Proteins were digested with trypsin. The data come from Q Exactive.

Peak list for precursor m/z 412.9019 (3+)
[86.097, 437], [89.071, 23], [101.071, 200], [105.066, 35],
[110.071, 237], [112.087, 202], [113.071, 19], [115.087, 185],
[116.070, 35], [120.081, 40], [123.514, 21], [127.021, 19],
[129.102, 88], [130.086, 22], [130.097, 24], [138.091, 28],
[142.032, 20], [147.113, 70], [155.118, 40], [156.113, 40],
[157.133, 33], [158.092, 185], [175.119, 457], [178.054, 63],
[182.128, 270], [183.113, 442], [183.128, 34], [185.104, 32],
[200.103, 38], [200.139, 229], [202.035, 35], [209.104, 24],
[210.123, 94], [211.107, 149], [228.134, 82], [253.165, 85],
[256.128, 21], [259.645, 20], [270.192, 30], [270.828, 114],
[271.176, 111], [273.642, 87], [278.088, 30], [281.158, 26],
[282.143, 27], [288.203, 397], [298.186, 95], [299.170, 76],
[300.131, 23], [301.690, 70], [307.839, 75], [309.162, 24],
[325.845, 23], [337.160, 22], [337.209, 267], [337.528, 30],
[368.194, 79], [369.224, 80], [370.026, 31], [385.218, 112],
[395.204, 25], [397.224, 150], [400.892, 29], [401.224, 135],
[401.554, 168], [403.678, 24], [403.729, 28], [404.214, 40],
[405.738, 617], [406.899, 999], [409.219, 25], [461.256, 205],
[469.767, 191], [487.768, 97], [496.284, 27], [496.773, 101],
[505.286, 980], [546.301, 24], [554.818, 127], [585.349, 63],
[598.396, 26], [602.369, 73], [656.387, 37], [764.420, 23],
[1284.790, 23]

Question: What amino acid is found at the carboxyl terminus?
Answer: Arginine, written R.

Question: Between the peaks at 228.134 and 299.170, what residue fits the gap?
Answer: They sit 71.036 apart, and that matches alanine (A) (residue mass 71.037).

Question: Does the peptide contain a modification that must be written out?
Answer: No, none to report.

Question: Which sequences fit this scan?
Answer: {"QVAQHASALRR": "confident"}

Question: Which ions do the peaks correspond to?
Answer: 86.10 = immonium L/I, 101.07 = a1, 110.07 = immonium H, 112.09 = immonium R-NH3, 158.09 = y1-NH3, 175.12 = y1, 200.10 = internal AQ, 200.14 = a2, 209.10 = internal HA, 210.12 = b2-H2O, 211.11 = b2-NH3, 228.13 = b2, 270.19 = internal LR, 271.18 = a3, 273.64 = b5-H2O 2+, 281.16 = b3-H2O, 282.14 = b3-NH3, 299.17 = b3, 301.69 = y5 2+, 309.16 = b6-H2O 2+, 337.16 = internal AQH, 337.21 = y6 2+, 397.22 = y7-NH3 2+, 405.74 = y7 2+, 406.90 = prec-H2O 3+, 409.22 = b4-H2O, 461.26 = y8-NH3 2+, 469.77 = y8 2+, 496.28 = y9-H2O 2+, 496.77 = y9-NH3 2+, 505.29 = y9 2+, 546.30 = y10-NH3 2+, 554.82 = y10 2+, 585.35 = y5-NH3, 602.37 = y5, 656.39 = y6-NH3